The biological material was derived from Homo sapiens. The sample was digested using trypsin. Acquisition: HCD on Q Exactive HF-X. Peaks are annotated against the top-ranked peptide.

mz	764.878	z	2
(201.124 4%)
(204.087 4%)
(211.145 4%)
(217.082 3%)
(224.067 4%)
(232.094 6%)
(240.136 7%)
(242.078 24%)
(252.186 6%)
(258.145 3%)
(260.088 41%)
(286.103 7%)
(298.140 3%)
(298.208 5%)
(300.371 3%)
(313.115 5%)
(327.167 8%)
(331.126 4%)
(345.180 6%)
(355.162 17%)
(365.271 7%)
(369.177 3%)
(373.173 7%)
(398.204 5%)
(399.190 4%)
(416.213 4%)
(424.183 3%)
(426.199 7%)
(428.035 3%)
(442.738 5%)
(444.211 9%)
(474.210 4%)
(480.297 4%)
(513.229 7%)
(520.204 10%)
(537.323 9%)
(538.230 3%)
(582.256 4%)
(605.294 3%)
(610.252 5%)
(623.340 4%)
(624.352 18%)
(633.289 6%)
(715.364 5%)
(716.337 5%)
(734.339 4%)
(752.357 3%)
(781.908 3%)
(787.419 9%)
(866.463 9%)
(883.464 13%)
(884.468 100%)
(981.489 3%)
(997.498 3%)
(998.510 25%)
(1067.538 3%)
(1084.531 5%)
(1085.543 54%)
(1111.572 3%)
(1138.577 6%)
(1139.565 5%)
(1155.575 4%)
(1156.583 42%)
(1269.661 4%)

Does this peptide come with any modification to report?
Yes, it bears a SILAC label on K15.

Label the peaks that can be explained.
y2	252.186
y3	365.271
y4	480.297
y5	537.323
y6	624.352
y7	787.419
y8	884.468
y8^2	442.738
y9	998.510
y10	1085.543
y11	1156.583
y12	1269.661
b3	260.088
b4	373.173
b5	444.211
y8-H2O	866.463
y9-NH3	981.489
y10-H2O	1067.538
y11-H2O	1138.577
y11-NH3	1139.565
b3-H2O	242.078
b4-H2O	355.162
b5-H2O	426.199
b6-H2O	513.229
a3	232.094
a4	345.180
a5	416.213
internal SL	201.124
internal GSL-H2O	240.136
internal GSL	258.145
internal PYSGD	520.204
internal PYSGDL	633.289

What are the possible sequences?
* DGSLASNPYSGDLTK[Label:2H(4)] (99%)